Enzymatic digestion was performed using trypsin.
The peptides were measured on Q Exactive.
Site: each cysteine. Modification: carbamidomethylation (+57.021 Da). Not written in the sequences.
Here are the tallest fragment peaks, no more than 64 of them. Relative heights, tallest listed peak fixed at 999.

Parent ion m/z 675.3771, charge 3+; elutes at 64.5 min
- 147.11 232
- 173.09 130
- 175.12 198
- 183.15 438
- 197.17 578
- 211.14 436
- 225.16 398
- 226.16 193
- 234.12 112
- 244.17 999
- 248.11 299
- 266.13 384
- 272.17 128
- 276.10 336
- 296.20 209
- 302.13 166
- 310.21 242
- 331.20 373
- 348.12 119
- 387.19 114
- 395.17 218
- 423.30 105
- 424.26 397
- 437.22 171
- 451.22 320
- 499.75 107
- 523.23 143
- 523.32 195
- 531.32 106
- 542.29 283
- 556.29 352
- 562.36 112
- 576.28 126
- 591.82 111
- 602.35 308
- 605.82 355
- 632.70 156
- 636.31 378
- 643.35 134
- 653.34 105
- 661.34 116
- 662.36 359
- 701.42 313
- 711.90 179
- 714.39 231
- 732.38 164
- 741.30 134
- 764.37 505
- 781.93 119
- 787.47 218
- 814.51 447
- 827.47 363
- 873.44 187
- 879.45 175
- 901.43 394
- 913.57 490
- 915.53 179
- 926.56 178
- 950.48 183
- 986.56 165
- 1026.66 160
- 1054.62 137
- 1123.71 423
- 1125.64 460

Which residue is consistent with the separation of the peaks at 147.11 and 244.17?
Gap 97.06: proline (P), residue mass 97.05.

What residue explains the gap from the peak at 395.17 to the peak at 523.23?
For a gap of 128.06, the match is glutamine (Q), with residue mass 128.06.

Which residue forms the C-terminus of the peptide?
K, lysine.

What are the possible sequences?
GAHEQLQHPLVLVASLSPK (good, 90%)

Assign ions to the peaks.
| m/z | ion |
|---|---|
| 147.11 | y1 |
| 244.17 | y2 |
| 331.20 | y3 |
| 531.32 | y5 |
| 602.35 | y6 |
| 701.42 | y7 |
| 814.51 | y8 |
| 913.57 | y9 |
| 1026.66 | y10 |
| 1123.71 | y11 |
| 562.36 | y11(2+) |
| 632.70 | y17(3+) |
| 266.13 | b3 |
| 395.17 | b4 |
| 523.23 | b5 |
| 636.31 | b6 |
| 764.37 | b7 |
| 901.43 | b8 |
| 451.22 | b8(2+) |
| 499.75 | b9(2+) |
| 556.29 | b10(2+) |
| 605.82 | b11(2+) |
| 662.36 | b12(2+) |
| 711.90 | b13(2+) |
| 226.16 | y2-H2O |
| 248.11 | b3-H2O |
| 781.93 | b15-H2O(2+) |
| 873.44 | a8 |
| 183.15 | internal-PL-CO |
| 211.14 | internal-PL |
| 310.21 | internal-PLV |
| 423.30 | internal-PLVL |